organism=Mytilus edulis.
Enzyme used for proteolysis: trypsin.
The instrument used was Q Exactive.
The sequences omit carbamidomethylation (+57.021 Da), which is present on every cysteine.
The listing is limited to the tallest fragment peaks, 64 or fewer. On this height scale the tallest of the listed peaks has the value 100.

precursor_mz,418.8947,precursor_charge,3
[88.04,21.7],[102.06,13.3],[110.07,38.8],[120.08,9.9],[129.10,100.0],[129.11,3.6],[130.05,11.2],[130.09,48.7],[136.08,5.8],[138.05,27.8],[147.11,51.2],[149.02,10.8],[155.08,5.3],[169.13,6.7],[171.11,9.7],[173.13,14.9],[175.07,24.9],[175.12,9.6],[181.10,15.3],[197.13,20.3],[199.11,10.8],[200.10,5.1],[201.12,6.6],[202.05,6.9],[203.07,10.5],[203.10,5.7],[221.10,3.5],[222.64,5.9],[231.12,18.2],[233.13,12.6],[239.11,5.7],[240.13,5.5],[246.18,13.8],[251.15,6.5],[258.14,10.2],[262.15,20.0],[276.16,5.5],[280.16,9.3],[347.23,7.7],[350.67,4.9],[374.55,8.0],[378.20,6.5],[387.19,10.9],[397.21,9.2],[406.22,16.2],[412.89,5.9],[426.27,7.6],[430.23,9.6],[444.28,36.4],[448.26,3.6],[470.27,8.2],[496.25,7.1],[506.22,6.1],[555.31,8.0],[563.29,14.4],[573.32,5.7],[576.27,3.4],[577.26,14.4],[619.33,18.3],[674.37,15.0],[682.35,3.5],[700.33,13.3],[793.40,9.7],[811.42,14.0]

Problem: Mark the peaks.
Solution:
147.11: y1 +K
246.18: y2 +V
347.23: y3 +T
444.28: y4 +P
222.64: y4^2
573.32: y5 +E
674.37: y6 +T
811.42: y7 +H
406.22: y7^2
470.27: y8^2 +K
203.07: b2 +DS
682.35: b6
129.10: y1-H2O
130.09: y1-NH3
426.27: y4-H2O
555.31: y5-H2O
397.21: y7-H2O^2
563.29: b5-H2O
793.40: b7-H2O
496.25: b9-H2O^2
88.04: a1
175.07: a2
412.89: precursor-H2O^3
171.11: internal-PT-CO
173.13: internal-SL-CO
181.10: internal-PT-H2O
199.11: internal-PT
201.12: internal-SL
221.10: internal-HT-H2O
239.11: internal-HT
102.06: Imm-E
110.07: Imm-H

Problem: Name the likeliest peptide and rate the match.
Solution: DSLKHTEPTVK
P(correct): 0.99

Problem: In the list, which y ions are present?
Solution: y1, y2, y3, y4, y5, y6, y7 and y8.

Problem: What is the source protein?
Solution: Thymosin beta (MEDL_22125, A0A8S3RLW7), residues 176 to 186.

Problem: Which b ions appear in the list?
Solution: b2 and b6.

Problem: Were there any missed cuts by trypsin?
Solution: 1 altogether: after K4.